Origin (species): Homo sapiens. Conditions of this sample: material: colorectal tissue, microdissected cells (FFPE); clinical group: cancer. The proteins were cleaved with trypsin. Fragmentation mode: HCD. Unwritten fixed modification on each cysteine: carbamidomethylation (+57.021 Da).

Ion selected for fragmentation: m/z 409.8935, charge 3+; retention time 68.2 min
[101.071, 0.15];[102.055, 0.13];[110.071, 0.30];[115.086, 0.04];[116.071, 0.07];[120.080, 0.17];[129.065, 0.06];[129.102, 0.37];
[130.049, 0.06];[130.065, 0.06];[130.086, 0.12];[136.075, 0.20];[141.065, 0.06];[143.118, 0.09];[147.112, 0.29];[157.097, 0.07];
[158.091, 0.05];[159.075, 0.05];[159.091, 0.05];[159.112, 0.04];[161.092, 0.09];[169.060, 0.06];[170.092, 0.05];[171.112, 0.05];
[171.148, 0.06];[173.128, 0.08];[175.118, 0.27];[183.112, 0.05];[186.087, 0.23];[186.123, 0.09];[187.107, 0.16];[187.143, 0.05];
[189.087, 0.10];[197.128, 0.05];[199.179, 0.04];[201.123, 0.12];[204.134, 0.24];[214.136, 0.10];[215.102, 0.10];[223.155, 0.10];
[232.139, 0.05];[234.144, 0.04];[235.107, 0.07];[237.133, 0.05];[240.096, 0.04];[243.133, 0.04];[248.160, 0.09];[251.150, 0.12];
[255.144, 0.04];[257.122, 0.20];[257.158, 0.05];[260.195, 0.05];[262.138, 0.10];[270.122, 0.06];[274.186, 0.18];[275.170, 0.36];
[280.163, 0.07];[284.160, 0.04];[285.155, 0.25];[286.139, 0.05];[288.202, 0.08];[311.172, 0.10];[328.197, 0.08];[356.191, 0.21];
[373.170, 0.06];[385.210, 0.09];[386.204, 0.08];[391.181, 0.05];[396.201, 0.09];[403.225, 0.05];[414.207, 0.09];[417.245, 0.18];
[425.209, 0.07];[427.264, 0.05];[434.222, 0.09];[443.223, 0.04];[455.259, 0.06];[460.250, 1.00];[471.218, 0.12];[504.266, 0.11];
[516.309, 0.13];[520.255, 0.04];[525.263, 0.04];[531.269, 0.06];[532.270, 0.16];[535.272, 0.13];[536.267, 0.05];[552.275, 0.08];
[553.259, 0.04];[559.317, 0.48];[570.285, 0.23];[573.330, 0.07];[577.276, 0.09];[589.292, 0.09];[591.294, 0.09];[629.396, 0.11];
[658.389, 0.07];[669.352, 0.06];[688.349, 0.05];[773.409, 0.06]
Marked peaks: 101.071 imm. Q, 129.102 a2, 130.086 y1-NH3, 147.112 y1, 157.097 b2, 186.123 y2-H2O, 187.107 y2-NH3, 204.134 y2, 257.122 internal GQA, 257.158 a3, 275.170 y3, 280.163 y6++, 285.155 b3, 286.139 internal AVD, 328.197 a4, 356.191 b4, 385.210 internal AVDV, 386.204 y4-NH3, 403.225 y4, 427.264 a5, 443.223 y5-NH3, 455.259 b5, 460.250 y5, 552.275 b6-H2O, 553.259 b6-NH3, 559.317 y6, 570.285 b6, 658.389 y7, 669.352 b7, 773.409 y8
Rank 1: VGQAVDVVGQAGK
Est. probability: 0.99
Competing matches: none in contention
Elemental formula: C52H90N16O18; Calculated mass: 1226.6619 Da; Precursor mass error: -2.6 ppm; Matched intensity: 45%; Bond coverage: 11 of 12; Protein: 26S proteasome non-ATPase regulatory subunit 2 (PSMD2, Q13200); Position in protein: 846-858